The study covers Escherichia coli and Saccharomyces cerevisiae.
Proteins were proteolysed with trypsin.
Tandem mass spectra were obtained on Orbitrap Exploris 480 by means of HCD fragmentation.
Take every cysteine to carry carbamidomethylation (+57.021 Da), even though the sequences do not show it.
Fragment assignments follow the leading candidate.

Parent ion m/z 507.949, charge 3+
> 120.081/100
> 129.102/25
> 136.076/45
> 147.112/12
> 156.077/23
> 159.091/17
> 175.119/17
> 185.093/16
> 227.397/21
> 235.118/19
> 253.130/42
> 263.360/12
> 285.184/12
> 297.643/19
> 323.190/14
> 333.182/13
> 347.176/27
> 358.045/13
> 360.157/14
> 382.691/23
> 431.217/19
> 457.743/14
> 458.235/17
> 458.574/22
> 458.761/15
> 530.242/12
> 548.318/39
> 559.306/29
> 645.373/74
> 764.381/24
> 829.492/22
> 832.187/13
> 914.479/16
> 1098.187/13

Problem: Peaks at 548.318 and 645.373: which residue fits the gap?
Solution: The residue mass of proline (P) is 97.053, which matches the gap of 97.055.

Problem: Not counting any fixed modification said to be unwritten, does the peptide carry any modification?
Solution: Negative.

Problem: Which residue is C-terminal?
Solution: The residue is arginine (R).

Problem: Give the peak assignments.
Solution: 175.119 y1, 548.318 y4, 645.373 y5, 323.190 y5^2, 829.492 y7, 431.217 b4, 297.643 b5^2, 347.176 b6^2, 764.381 b7, 382.691 b7^2, 136.076 immonium Y

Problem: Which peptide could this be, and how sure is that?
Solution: {"HGHVYVALPPLYR": "99%"}